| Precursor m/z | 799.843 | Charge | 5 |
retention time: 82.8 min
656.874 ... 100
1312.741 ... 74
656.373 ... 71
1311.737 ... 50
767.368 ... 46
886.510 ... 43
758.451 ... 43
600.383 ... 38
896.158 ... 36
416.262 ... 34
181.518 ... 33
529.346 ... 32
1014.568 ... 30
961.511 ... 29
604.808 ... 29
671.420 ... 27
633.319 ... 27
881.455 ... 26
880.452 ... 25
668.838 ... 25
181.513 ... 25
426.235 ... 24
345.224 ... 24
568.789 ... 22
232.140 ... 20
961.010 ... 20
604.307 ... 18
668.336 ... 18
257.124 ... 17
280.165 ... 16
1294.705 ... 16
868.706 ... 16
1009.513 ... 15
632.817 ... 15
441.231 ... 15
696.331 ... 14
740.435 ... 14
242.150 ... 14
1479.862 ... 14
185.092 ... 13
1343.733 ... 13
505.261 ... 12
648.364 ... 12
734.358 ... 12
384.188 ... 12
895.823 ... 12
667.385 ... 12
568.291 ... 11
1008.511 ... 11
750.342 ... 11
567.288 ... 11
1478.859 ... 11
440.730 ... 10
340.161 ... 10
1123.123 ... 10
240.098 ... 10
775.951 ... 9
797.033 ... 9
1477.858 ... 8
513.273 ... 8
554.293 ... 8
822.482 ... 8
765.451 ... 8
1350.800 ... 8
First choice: NPQNIEALQQAGAMALLRPLLLDNVPSIQQSAALALGR
ID confidence: 90%
Modifications: none | Chemical formula: C174H296N52O53S | Share of listed intensity explained: 61% | Precursor neutral mass: 3994.179 Da
Ion assignments: 232.14 y2; 345.22 y3; 416.26 y4; 529.35 y5; 600.38 y6; 671.42 y7; 758.45 y8; 886.51 y9; 1014.57 y10; 1311.74 y13; 656.37 y13^2; 340.16 b3; 567.29 b5; 696.33 b6; 767.37 b7; 880.45 b8; 1008.51 b9; 740.44 y8-H2O; 1294.71 y13-NH3; 750.34 b7-NH3; 668.34 a6; 185.09 int. PS; 242.15 int. LQ; 257.12 int. QQ; 426.24 int. PSIQ; 554.29 int. PSIQQ; 656.87 y13^2 M+1; 881.46 b8 M+1; 1312.74 y13 M+1

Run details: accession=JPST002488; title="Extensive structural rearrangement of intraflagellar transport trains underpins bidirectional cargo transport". Biological source: Chlamydomonas reinhardtii. Sample conditions: strain: CC-4422 (dhc1b-3, mt+); genotype: dhc1b-3 temperature-sensitive dynein-2 heavy chain mutant; material: cilia; treatment: 34 °C for 10 hours, in situ DSSO cross-linking; medium: Tris-acetate-phosphate (TAP); extract: DSSO cross-linked peptides, size exclusion chromatography fraction; fraction: SEC B2. The enzyme used for digestion was trypsin. Spectrometer: Orbitrap Eclipse.